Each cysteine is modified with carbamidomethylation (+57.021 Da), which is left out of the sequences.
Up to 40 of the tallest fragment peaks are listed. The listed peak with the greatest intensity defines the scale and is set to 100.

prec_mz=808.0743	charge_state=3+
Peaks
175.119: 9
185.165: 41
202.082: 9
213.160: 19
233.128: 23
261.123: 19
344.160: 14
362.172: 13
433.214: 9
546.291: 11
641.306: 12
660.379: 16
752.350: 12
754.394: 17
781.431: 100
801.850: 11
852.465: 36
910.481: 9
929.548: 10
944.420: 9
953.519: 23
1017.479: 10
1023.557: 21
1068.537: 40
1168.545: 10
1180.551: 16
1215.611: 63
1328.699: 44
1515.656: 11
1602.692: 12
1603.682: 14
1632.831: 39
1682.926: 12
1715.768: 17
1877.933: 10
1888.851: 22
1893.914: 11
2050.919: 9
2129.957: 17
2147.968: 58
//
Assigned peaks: 175.119: y1, 781.431: y7, 852.465: y8, 953.519: y9, 1068.537: y10, 1215.611: y11, 1328.699: y12, 1877.933: y17, 213.160: b2, 1017.479: b19 2+, 185.165: a2, 202.082: internal NS
Possible sequences: {"LVNSMDFSTVIFDTAPTGHTLR": "probable, 90%"}
Chemical formula: C107H168N28O34S; Mass error: +0.5 ppm; Protein: ATPase ASNA1 homolog (v1g161623, A7RQM5); Organism: Nematostella vectensis

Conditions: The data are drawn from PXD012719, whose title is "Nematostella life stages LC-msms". The sample was prepared from Nematostella vectensis. Protease for the digest: trypsin. MS/MS acquired on Q Exactive. Processing: isotope clusters collapsed and converted to charge 1; other peaks left as measured.